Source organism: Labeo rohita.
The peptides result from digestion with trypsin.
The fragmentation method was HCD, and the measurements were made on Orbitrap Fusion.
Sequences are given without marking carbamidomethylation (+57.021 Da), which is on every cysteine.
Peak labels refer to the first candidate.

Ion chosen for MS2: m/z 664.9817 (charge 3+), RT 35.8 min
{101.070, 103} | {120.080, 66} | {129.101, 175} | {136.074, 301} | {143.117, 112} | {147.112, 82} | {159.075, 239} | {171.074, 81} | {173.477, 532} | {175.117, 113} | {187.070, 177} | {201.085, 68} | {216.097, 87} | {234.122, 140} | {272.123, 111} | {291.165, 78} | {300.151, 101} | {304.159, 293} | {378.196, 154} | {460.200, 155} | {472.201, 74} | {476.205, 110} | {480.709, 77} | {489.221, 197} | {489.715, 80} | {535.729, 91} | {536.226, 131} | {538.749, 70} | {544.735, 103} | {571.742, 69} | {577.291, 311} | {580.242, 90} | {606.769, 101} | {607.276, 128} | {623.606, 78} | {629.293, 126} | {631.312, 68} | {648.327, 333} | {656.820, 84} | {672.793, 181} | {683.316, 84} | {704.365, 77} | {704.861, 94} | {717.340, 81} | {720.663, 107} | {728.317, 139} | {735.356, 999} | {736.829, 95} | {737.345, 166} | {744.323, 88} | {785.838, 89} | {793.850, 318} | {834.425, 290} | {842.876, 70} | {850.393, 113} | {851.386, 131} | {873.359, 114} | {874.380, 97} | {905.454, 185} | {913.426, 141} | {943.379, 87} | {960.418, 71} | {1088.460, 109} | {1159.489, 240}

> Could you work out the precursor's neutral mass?
First m/z − 1.00728, then × 3: 1991.923 Da.

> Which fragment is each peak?
y1 147.112
y3 291.165
y4 378.196
y6 577.291
y7 648.327
y8 735.356
y9 834.425
y10 905.454
b5 629.293
b6 744.323
b7 873.359
b8 960.418
b8(2+) 480.709
b9 1088.460
b9(2+) 544.735
b10 1159.489
b10(2+) 580.242
y1-H2O 129.101
y5-NH3 489.221
y7-NH3 631.312
y8-H2O 717.340
b8-NH3 943.379
b8-NH3(2+) 472.201
b9-H2O(2+) 535.729
b9-NH3(2+) 536.226
b10-NH3(2+) 571.742
b16-H2O(2+) 842.876
int SA 159.075
int SQ 216.097
imm(Q) 101.070
imm(Y) 136.074

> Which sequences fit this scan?
YTQHVDESQAVSAAQSGSK
Estimated confidence: confident

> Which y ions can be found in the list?
y1, y3, y4, y6, y7, y8, y9 and y10.

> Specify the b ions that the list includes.
b5, b6, b7, b8, b9 and b10.

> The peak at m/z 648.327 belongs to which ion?
Ion: y7. m/z: 648.327. Corresponds to the last 7 residues (AAQSGSK), charge 1+.

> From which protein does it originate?
EMILIN-1 (H4Q32_014946, A0ABQ8LP27), residues 55 to 73.